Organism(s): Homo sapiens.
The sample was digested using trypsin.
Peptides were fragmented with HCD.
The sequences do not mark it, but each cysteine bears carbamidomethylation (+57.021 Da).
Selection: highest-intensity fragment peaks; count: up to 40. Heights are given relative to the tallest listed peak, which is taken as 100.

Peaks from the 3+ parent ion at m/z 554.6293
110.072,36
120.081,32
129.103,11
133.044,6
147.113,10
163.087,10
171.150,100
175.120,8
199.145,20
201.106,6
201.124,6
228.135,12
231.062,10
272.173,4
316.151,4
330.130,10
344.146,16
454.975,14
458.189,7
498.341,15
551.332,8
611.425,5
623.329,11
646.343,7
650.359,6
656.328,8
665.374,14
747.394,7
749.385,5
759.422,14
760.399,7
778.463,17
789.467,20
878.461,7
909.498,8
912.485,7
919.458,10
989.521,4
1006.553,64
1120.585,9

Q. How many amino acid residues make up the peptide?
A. 14 residues.

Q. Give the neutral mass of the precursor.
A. Mass (neutral) 1660.866 Da, computed as (m/z − 1.00728) × 3.

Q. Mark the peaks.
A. 147.113 [y1 +K], 551.332 [y4 +FTR], 665.374 [y5 +N], 778.463 [y6 +L], 909.498 [y7 +M], 1006.553 [y8 +P], 199.145 [b2 +VV], 656.328 [b6], 129.103 [y1-H2O], 989.521 [y8-NH3], 749.385 [b13-H2O++], 171.150 [a2], 228.135 [int LN], 231.062 [int DD], 330.130 [int VDD], 344.146 [int DDL], 458.189 [int DDLN], 120.081 [imm F]

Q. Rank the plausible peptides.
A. VVDDLNPMLNFTRK
Certainty: 0.99

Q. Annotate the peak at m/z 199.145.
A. The peak at m/z 199.145 is b2: the first 2 residues (VV), charge 1+.

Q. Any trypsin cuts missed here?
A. n = 1; after R13.